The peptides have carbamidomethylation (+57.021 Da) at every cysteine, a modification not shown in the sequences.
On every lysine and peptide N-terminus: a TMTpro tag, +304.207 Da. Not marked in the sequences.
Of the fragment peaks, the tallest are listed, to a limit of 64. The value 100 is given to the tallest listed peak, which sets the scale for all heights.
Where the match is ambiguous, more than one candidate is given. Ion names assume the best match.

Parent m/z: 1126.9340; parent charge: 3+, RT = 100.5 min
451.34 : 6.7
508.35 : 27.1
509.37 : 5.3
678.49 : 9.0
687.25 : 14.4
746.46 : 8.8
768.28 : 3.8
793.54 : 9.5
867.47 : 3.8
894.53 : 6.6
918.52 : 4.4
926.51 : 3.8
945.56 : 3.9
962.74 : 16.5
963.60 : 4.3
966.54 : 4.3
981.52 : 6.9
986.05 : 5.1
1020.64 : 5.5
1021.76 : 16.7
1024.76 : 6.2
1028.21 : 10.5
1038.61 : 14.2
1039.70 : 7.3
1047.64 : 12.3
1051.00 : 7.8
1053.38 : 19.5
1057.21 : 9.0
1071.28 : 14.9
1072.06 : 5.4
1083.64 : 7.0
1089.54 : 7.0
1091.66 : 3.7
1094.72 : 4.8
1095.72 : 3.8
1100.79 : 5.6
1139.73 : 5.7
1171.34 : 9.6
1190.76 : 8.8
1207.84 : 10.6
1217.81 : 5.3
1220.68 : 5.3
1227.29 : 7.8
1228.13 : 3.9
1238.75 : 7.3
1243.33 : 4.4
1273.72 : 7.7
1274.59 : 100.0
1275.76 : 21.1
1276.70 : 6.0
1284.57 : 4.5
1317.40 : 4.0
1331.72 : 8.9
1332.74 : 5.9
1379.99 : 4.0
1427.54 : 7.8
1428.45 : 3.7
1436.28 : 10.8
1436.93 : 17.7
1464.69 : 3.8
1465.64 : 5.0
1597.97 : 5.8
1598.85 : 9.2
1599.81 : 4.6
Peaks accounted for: 451.34 [y1 +K], 508.35 [y2 +G], 678.49 [y4 +GI], 793.54 [y5 +D], 894.53 [y6 +T], 981.52 [y7 +S], 1038.61 [y8 +G], 1139.73 [y9 +T], 1238.75 [y10 +V], 1024.76 [y18^2+], 1053.38 [y19^2+ +G], 1317.40 [y25^2+], 746.46 [b4], 918.52 [b6 +GN[+0.9840]], 1047.64 [b7 +E], 1274.59 [b10 +AGV], 1331.72 [b11 +G], 1598.85 [b14 +PGL], 986.05 [b17^2+ +GEW], 1021.76 [b18^2+ +A], 1071.28 [b19^2+ +V], 1171.34 [b21^2+ +VT], 1243.33 [b23^2+ +GS], 1436.28 [b27^2+], 1464.69 [b28^2+ +G], 1020.64 [y8-H2O], 1220.68 [y10-H2O], 1190.76 [b22-H2O^2+], 509.37 [y2 isotope], 1039.70 [y8 isotope], 1275.76 [b10 isotope], 1332.74 [b11 isotope], 1599.81 [b14 isotope]
Sequence: VWGVGN[+0.9840]EAGVGPGLGEWAVVTGSTDGIGK - probable, 95%
Mods: deamidation on N6 | Monoisotopic mass: 3377.7753 Da | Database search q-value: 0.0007 | Source protein: Very-long-chain 3-oxoacyl-CoA reductase (HSD17B12, Q53GQ0) | Position in protein: 36-64 | Species: Homo sapiens

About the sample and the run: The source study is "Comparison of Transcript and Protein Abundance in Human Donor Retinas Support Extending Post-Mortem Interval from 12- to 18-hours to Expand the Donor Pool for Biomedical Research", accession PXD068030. Source species: Homo sapiens. Sample details: material: retina (macular punch inferior to fovea); mixed in multiplex: post-mortem interval 12 h and 18 h, 7 donors; fraction: high pH fraction 29% acetonitrile. Digest: trypsin. Acquisition: CID on Orbitrap Eclipse. Low-resolution MS/MS; allow 0.5 m/z on fragment masses.